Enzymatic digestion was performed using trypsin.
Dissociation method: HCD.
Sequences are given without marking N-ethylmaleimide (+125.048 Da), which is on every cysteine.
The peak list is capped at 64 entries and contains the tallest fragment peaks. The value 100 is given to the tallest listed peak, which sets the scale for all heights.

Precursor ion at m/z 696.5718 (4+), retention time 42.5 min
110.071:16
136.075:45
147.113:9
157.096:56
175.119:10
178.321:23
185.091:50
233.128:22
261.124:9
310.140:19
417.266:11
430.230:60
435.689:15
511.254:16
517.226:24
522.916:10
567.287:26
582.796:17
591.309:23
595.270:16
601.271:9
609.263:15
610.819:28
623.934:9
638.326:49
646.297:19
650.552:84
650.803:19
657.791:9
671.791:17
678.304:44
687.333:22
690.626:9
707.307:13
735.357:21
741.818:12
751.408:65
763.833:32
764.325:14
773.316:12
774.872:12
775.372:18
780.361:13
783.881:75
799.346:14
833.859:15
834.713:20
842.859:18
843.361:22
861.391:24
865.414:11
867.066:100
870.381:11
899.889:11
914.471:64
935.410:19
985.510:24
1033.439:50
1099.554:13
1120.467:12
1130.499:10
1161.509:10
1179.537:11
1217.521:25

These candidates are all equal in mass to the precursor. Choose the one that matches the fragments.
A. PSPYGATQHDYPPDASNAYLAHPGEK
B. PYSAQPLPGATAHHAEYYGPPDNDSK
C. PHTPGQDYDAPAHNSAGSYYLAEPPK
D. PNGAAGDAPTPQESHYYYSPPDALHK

Answer: A
Looking at matched b and y ions, we get 24 for A, 4 for B, 1 for C and 1 for D.

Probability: 0.99
Fragment matches: y24^3 at 867.066, y24^4 at 650.552, y15^2 at 783.881, y7 at 751.408, y8 at 914.471, y4 at 430.230, a2 at 157.096, b2 at 185.091, y6 at 638.326, imm. Y at 136.075, b14^2 at 763.833, y5 at 567.287, b11 at 1217.521, y9 at 985.510, int. PY-28 at 233.128, b16^2 iso1 at 843.361, y14^2 at 735.357, y23^3 at 834.713, int. PPD at 310.140, y24^4 iso1 at 650.803, b18^2 at 935.410, b16^2 at 842.859, y15-17^2 at 775.372, imm. H at 110.071, b16-18^2 at 833.859, b11^2 at 609.263, b15^2 at 799.346, y10 at 1099.554, y22^3 at 780.361, y15-18^2 at 774.872, y16^2 at 865.414, b17^2 at 899.889, y15^3 at 522.916, y1 at 147.113, b12^2 at 657.791, int. PY at 261.124